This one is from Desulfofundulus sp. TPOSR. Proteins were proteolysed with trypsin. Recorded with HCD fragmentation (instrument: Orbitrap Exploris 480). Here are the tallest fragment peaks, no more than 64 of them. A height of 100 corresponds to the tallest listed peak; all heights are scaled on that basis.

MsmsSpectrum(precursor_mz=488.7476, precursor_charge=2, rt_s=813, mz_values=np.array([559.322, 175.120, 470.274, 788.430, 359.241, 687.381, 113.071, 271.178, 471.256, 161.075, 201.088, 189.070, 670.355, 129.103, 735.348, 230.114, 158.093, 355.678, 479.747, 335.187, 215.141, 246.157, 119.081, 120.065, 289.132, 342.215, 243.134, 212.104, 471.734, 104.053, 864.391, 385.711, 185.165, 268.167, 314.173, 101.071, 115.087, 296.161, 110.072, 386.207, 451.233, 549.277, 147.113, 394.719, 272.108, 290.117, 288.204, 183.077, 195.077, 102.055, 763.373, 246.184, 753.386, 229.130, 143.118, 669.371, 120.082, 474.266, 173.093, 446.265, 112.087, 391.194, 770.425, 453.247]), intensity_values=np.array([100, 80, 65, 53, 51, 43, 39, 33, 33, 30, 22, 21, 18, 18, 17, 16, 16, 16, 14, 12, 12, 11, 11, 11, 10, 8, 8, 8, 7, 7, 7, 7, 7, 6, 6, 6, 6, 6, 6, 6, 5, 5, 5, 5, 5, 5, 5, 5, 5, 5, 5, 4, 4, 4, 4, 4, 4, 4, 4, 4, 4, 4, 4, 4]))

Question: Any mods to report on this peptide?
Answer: Nope.

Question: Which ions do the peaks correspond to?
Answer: 101.071 -> immonium Q | 102.055 -> immonium E | 104.053 -> immonium M | 112.087 -> immonium R-NH3 | 158.093 -> y1-NH3 | 161.075 -> a2 | 173.093 -> int(AE-CO) | 175.120 -> y1 | 183.077 -> int(AE-H2O) | 189.070 -> b2 | 201.088 -> int(AE) | 212.104 -> int(TQ-H2O) | 215.141 -> int(EL-CO) | 229.130 -> y2-NH3 | 230.114 -> int(TQ) | 243.134 -> int(EL) | 246.157 -> y2 | 272.108 -> b3-H2O | 290.117 -> b3 | 296.161 -> int(AEL-H2O) | 314.173 -> int(AEL) | 335.187 -> y6-H2O^2 | 342.215 -> y3-NH3 | 359.241 -> y3 | 385.711 -> y7-H2O^2 | 386.207 -> y7-NH3^2 | 394.719 -> y7^2 | 451.233 -> y8-H2O^2 | 470.274 -> y4-H2O | 471.256 -> y4-NH3 | 479.747 -> precursor-H2O^2 | 559.322 -> y5 | 669.371 -> y6-H2O | 670.355 -> y6-NH3 | 687.381 -> y6 | 770.425 -> y7-H2O | 788.430 -> y7

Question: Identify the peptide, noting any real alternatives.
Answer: GMTQAELAR (99%)

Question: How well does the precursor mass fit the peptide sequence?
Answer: With a calculated m/z of 488.7477, the error comes to -0.1 ppm.